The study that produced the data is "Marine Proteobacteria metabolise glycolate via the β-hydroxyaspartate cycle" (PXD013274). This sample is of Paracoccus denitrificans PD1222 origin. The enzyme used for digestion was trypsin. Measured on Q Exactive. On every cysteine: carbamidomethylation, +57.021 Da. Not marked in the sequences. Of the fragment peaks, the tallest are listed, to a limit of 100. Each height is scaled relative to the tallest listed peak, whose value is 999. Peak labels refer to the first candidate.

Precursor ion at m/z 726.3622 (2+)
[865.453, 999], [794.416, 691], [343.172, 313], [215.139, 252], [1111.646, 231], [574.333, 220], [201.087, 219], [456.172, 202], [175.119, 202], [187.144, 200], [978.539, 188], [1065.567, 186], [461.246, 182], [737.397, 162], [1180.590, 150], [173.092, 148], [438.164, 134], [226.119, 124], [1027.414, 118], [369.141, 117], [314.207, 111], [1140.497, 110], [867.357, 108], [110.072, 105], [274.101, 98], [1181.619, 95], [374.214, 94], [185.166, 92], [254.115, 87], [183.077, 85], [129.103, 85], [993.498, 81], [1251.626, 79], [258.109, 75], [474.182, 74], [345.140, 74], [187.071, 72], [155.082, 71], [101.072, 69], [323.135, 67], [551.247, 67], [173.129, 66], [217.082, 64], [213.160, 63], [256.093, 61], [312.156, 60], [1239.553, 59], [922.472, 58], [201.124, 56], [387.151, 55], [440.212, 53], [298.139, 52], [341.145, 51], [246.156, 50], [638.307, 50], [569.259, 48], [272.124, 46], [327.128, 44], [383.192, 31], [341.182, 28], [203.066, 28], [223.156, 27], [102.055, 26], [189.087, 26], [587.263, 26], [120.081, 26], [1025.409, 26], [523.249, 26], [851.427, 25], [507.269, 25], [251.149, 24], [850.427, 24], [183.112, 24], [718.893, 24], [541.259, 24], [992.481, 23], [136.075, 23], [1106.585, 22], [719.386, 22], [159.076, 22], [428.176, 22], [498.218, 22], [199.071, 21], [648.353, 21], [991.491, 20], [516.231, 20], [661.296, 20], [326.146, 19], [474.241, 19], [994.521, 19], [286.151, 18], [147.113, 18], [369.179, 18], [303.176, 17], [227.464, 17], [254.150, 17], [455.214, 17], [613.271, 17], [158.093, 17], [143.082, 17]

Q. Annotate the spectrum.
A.
* 175.119 = y1+
* 246.156 = y2+
* 374.214 = y4+
* 461.246 = y5+
* 574.333 = y6+
* 737.397 = y7+
* 794.416 = y8+
* 865.453 = y9+
* 978.539 = y10+
* 1065.567 = y11+
* 1180.590 = y12+
* 1251.626 = y13+
* 201.087 = b2+
* 272.124 = b3+
* 387.151 = b4+
* 474.182 = b5+
* 587.263 = b6+
* 158.093 = y1-NH3+
* 719.386 = y7-H2O+
* 183.077 = b2-H2O+
* 254.115 = b3-H2O+
* 369.141 = b4-H2O+
* 456.172 = b5-H2O+
* 569.259 = b6-H2O+
* 102.055 = a1+
* 173.092 = a2+
* 143.082 = int(AA)
* 159.076 = int(AD-CO)
* 173.129 = int(SI-CO)
* 183.112 = int(SI-H2O)
* 187.071 = int(AD)
* 201.124 = int(SI)
* 203.066 = int(DS)
* 256.093 = int(ADS-H2O)
* 258.109 = int(AAD)
* 274.101 = int(ADS)
* 345.140 = int(AADS)
* 136.075 = Y immonium

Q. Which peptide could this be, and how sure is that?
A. EAADSIAGYLSGAAR, probability 99%

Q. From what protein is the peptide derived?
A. Glutamate synthase (NADPH) small subunit (Pden_0490, A1AZA8), residues 479 to 493.

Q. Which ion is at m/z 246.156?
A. Peak m/z 246.156 -> y2+: the last 2 residues (AR), charge 1+.

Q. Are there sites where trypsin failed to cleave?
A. Zero.